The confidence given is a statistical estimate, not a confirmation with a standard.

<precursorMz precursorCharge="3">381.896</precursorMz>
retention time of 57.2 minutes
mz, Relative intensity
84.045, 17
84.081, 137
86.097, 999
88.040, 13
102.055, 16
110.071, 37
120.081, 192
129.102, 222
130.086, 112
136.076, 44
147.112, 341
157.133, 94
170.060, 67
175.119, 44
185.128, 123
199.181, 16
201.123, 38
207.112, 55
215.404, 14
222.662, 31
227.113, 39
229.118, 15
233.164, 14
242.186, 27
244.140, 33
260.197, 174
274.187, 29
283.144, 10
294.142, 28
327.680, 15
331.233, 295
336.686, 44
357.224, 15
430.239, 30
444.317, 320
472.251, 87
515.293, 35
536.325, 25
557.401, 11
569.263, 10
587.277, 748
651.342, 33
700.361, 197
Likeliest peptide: SRLDDIIALK - 0.99
Calculated mass: 1142.6659 Da; Order not shown by the fragments: S1-R2
Ion assignments: 84.081 immonium K-NH3, 86.097 immonium L/I, 88.040 immonium D, 129.102 y1-H2O, 130.086 y1-NH3, 147.112 y1, 157.133 int(IA-CO), 185.128 int(IA), 201.123 int(LD-CO), 222.662 y4^2+, 227.113 b2-NH3, 229.118 int(LD), 242.186 y2-H2O, 244.140 b2, 260.197 y2, 294.142 b5^2+, 331.233 y3, 357.224 b3, 444.317 y4, 472.251 b4, 557.401 y5, 569.263 b5-H2O, 587.277 b5, 700.361 b6

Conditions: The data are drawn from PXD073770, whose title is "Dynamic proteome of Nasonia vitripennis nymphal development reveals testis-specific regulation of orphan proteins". Species sampled: Nasonia vitripennis. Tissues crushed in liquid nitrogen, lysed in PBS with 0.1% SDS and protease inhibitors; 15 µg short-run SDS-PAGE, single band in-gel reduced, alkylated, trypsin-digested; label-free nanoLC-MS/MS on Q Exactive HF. Proteolysis was carried out with trypsin. Instrument for these spectra: Q Exactive HF.